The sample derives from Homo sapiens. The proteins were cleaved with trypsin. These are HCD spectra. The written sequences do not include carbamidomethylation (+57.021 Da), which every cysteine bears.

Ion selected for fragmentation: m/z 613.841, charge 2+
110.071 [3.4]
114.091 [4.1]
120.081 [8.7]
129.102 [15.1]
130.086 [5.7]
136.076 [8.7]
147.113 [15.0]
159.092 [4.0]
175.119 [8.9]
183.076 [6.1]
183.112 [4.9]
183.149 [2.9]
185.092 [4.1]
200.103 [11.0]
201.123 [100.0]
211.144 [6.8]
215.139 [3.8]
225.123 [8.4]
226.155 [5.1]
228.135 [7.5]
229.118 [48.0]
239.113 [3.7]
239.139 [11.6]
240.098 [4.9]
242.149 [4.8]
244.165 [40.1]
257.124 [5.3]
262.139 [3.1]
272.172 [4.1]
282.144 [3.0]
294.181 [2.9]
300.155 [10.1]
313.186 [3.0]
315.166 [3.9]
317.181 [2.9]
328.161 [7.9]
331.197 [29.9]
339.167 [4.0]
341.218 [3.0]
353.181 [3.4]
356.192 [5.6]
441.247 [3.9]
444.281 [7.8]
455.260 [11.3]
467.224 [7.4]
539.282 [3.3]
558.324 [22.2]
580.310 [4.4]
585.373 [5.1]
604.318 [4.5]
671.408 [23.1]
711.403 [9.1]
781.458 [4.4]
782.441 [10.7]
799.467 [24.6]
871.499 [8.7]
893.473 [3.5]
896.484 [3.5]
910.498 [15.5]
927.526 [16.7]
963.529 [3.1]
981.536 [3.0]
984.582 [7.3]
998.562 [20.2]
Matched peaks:
y1: 147.113
y2: 244.165
y3: 331.197
y4: 444.281
y5: 558.324
y6: 671.408
y7: 799.467
y8: 927.526
y9: 998.562
b2: 229.118
b3: 300.155
b8: 896.484
y1-H2O: 129.102
y1-NH3: 130.086
y2-H2O: 226.155
y3-H2O: 313.186
y7-H2O: 781.458
y7-NH3: 782.441
y8-NH3: 910.498
y8-H2O^2: 455.260
y9-NH3: 981.536
b3-H2O: 282.144
a2: 201.123
internal SP: 185.092
internal AQ: 200.103
internal IN: 228.135
internal QI: 242.149
internal QQ: 257.124
internal NLS: 315.166
internal AQQ: 328.161
internal INL: 341.218
internal QIN: 356.192
internal LAQQ: 441.247
Best hit: DLAQQINLSPK
Posterior probability: 0.99
Formula: C53H91N15O18; Monoisotopic mass: 1225.6667 Da; Share of listed intensity explained: 75%; Backbone bonds with an ion: 9 of 10; Protein match: Piwi-like protein 2 (PIWIL2, Q8TC59); Residues: 516-526; Observed mass: 1225.667 Da; Stretches of unproven order: D1-L2